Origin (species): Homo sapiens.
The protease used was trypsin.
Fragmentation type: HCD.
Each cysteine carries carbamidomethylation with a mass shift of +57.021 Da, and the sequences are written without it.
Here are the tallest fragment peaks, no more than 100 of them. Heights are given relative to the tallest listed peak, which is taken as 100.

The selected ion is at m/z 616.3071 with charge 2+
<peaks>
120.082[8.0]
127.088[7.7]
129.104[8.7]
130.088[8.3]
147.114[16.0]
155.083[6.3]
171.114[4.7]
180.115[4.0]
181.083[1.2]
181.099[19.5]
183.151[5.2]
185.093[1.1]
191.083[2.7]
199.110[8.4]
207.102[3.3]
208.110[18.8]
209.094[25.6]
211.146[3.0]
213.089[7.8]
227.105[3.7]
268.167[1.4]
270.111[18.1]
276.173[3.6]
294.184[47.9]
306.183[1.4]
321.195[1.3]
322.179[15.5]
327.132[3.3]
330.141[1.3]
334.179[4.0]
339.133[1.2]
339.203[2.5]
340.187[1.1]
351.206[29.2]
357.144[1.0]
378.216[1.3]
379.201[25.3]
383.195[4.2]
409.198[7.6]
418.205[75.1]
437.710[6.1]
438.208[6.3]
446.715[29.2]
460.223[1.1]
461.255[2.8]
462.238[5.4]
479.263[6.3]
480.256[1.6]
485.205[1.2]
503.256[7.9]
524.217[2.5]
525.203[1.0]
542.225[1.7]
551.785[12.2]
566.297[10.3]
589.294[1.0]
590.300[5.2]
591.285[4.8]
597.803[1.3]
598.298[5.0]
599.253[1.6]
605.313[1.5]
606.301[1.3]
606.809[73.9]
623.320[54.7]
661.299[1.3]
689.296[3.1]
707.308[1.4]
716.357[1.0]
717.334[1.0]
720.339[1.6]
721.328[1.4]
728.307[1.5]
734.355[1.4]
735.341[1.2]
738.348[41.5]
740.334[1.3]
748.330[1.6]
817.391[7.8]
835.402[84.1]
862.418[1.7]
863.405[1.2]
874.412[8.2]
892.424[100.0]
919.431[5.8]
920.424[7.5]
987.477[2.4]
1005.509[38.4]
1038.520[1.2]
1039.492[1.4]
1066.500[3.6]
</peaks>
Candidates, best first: {"QPLGPDGSQGFK at M+1": 0.85, "anything else": 0.15}
Modifications: none
Chemical formula: C54H83N15O18
Share of listed intensity explained: 92%
Neutral mass: 1230.600 Da (M+1 peak)
Peak labels:
147.114,y1 +K
294.184,y2 +F
351.206,y3 +G
479.263,y4 +Q
566.297,y5 +S
623.320,y6 +G
738.348,y7 +D
835.402,y8 +P
418.205,y8++
892.424,y9 +G
446.715,y9++
1005.509,y10 +L
503.256,y10++
551.785,y11++ +P
339.203,b3 +QPL
129.104,y1-H2O
130.088,y1-NH3
276.173,y2-H2O
334.179,y3-NH3
461.255,y4-H2O
462.238,y4-NH3
605.313,y6-H2O
720.339,y7-H2O
721.328,y7-NH3
817.391,y8-H2O
409.198,y8-H2O++
874.412,y9-H2O
437.710,y9-H2O++
208.110,b2-H2O
209.094,b2-NH3
321.195,b3-H2O
322.179,b3-NH3
378.216,b4-H2O
379.201,b4-NH3
590.300,b6-H2O
591.285,b6-NH3
734.355,b8-H2O
735.341,b8-NH3
862.418,b9-H2O
863.405,b9-NH3
919.431,b10-H2O
920.424,b10-NH3
1066.500,b11-H2O
606.809,parent-H2O++
127.088,internal GP-CO
155.083,internal GP
171.114,internal LG
183.151,internal PL-CO
185.093,internal PD-CO
211.146,internal PL
213.089,internal PD
268.167,internal PLG
270.111,internal GPD
327.132,internal GPDG
357.144,internal PDGS
383.195,internal LGPD
485.205,internal PDGSQ
542.225,internal PDGSQG
120.082,imm. F
438.208,y9-H2O++ isotope